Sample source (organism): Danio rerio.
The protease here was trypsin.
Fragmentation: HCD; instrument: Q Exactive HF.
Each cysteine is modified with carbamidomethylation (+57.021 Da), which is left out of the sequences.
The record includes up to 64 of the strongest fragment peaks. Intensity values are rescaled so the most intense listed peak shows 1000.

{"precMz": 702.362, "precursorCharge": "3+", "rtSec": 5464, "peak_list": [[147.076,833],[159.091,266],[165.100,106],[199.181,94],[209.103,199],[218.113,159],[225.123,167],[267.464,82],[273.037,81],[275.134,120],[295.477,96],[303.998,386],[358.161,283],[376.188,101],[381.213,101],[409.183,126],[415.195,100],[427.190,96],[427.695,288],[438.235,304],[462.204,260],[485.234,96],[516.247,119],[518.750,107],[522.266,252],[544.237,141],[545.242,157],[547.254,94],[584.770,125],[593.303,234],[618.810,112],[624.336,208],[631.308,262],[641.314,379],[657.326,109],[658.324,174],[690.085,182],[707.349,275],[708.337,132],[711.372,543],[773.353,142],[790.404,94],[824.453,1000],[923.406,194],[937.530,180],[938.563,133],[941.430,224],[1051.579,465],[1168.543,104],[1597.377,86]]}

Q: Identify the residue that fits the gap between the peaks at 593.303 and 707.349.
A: Taking the difference yields 114.046, in agreement with asparagine (N), residue mass 114.043.

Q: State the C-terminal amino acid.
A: Lysine (K)

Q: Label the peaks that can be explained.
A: y8 at 824.453 | y7 at 711.372 | y10 at 1051.579 | b12^2 at 641.314 | y4 at 438.235 | b8^2 at 427.695 | b7 at 707.349 | b9-H2O^2 at 462.204 | b5 at 522.266 | b6 at 593.303 | y6 at 624.336 | b2 at 209.103 | b9-H2O at 923.406 | y9 at 937.530 | b4 at 409.183 | b11^2 at 584.770 | b10-H2O^2 at 518.750 | b11 at 1168.543 | y3 at 381.213

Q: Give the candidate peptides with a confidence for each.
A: HAAEIANM[Oxidation]SLNILSSVGSFK
Certainty: confident, 99%